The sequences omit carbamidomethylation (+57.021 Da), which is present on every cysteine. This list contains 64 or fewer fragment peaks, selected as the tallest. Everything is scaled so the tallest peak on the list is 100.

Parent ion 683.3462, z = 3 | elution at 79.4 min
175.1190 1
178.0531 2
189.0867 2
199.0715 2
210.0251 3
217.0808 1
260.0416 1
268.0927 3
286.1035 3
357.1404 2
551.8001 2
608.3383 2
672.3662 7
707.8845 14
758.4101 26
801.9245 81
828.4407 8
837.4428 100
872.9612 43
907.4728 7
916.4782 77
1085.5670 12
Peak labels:
- 837.44: y15^2
- 801.92: y14^2
- 916.48: y17^2
- 872.96: y16^2
- 758.41: y13^2
- 707.88: y12^2
- 828.44: y15-H2O^2
- 907.47: y17-H2O^2
- 672.37: y11^2
- 286.10: b3-H2O
- 189.09: a2
- 551.80: y9^2
- 357.14: b4-H2O
- 608.34: y10^2
- 199.07: b2-H2O
- 175.12: y1
- 217.08: b2
Peptide matches:
1. N(+0.98)TSAASTAQLVEATEELRR | 0.98
Modifications: deamidation on N1
Molecular formula: C83H142N26O34
Calculated monoisotopic mass: 2047.0182 Da
Error: -0.7 ppm
Matched intensity: 95%
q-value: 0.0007
Species: Homo sapiens
Observed mass: 2047.017 Da
Residues the ladder does not order: N1-T2, V11-R18

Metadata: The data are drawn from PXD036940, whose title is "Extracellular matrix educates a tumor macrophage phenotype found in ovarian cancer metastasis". In terms of species, the sample is from Homo sapiens. Conditions of this sample: clinical group: ovarian cancer metastasis; extract: ECM enrichment, urea solubilization, trypsin digest. enzyme=trypsin. Acquired on Q Exactive.